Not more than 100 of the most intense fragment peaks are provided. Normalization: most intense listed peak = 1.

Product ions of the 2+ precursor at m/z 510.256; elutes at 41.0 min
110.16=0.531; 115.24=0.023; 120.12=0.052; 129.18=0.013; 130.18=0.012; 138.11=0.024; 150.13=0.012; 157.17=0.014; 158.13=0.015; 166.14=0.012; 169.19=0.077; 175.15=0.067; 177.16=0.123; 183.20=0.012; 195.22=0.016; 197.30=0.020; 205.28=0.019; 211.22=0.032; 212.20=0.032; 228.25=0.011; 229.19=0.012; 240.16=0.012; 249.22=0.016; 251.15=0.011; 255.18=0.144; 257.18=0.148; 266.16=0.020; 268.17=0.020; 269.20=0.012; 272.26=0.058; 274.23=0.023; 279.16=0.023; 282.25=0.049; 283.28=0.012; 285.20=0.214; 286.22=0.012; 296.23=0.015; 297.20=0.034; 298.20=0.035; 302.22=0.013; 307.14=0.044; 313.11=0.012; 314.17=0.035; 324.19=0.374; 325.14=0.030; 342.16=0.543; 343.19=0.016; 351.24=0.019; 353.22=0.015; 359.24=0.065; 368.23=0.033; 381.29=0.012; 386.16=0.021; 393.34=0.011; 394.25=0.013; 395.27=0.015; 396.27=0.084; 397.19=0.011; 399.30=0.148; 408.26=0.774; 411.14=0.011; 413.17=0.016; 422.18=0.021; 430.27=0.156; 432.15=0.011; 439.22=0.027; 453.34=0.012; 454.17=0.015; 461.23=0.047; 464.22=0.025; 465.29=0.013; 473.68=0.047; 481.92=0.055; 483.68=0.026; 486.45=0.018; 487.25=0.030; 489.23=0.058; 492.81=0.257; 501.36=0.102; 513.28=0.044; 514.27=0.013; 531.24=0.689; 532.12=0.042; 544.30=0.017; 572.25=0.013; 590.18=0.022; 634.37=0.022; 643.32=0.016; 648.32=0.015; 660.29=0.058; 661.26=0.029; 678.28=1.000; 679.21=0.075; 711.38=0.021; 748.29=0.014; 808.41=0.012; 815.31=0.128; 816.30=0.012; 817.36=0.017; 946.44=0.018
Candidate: GFHFTASPR
Estimated confidence: 0.99
Modifications: none
Molecular formula: C47H66N14O12
Explained intensity: 74%
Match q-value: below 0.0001
Protein's organism: Salmonella phage
Neutral mass: 1018.497 Da
Matched peaks:
- imm. H, 110.16
- imm. F, 120.12
- y1, 175.15
- a2, 177.16
- y2-17, 255.18
- y5-18(2+), 257.18
- y2, 272.26
- a3, 314.17
- b3-18, 324.19
- b3, 342.16
- y3, 359.24
- y7-18(2+), 399.30
- y7(2+), 408.26
- y4, 430.27
- a4, 461.23
- y8(2+), 481.92
- b4, 489.23
- precursor-18(2+), 501.36
- y5-18, 513.28
- y5, 531.24
- y5 M+1, 532.12
- b5, 590.18
- y6-18, 660.29
- y6, 678.28
- y6 M+1, 679.21
- y7, 815.31
- y7 M+1, 816.30

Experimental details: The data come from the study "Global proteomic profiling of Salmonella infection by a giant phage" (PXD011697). Sample origin: Salmonella phage SPN3US. Experimental condition: material: cells; medium: M9CA medium with glucose. Proteins were cut into peptides with trypsin. Instrument | Orbitrap Fusion Lumos. Fragment tolerance: 0.5 m/z.